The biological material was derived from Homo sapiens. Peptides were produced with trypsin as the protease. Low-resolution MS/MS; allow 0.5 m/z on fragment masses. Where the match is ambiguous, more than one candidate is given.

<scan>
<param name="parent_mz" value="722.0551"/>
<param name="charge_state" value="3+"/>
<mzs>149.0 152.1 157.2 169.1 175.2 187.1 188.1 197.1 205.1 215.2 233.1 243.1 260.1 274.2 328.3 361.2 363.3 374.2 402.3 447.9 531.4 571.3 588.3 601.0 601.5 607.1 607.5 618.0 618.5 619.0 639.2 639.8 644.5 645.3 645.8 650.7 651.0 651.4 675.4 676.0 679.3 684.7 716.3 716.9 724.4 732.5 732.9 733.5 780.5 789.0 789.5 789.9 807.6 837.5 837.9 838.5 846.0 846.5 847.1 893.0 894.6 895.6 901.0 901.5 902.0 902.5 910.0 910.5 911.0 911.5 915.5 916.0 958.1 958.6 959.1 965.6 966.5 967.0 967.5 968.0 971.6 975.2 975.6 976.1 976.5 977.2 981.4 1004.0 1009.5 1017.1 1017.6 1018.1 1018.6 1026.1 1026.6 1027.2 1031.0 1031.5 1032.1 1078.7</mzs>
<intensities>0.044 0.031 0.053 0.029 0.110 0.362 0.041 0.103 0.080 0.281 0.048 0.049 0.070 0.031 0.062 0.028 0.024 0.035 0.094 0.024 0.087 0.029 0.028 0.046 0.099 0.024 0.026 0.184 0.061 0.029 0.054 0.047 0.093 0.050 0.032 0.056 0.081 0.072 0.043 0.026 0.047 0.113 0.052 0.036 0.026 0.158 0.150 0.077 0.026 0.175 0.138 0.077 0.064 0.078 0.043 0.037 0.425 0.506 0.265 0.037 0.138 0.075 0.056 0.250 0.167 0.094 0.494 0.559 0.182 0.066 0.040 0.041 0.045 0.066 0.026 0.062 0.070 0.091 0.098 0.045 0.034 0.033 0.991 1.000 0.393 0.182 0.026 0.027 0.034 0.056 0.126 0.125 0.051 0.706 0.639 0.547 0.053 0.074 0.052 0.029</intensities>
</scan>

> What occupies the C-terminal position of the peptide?
Arginine (R)

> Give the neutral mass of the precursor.
2163.143 Da [(m/z − 1.00728) × 3].

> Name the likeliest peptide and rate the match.
ITMQNLNDRLASYLEKVR
Posterior probability: 0.99

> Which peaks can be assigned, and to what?
175.2 -> y1, 274.2 -> y2, 402.3 -> y3, 531.4 -> y4, 644.5 -> y5, 807.6 -> y6, 894.6 -> y7, 965.6 -> y8, 1078.7 -> y9, 618.0 -> y10²⁺, 675.4 -> y11²⁺, 732.5 -> y12²⁺, 789.0 -> y13²⁺, 846.0 -> y14²⁺, 910.0 -> y15²⁺, 975.6 -> y16²⁺, 651.0 -> y16³⁺, 1026.1 -> y17²⁺, 684.7 -> y17³⁺, 215.2 -> b2, 588.3 -> b5, 197.1 -> b2-H2O, 187.1 -> a2, 895.6 -> y7 13C

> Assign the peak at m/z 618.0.
The m/z 618.0 peak is y10²⁺, meaning the last 10 residues (RLASYLEKVR), charge 2+.

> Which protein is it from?
Keratin, type I cytoskeletal 13 (KRT13, P13646), residues 106 to 123.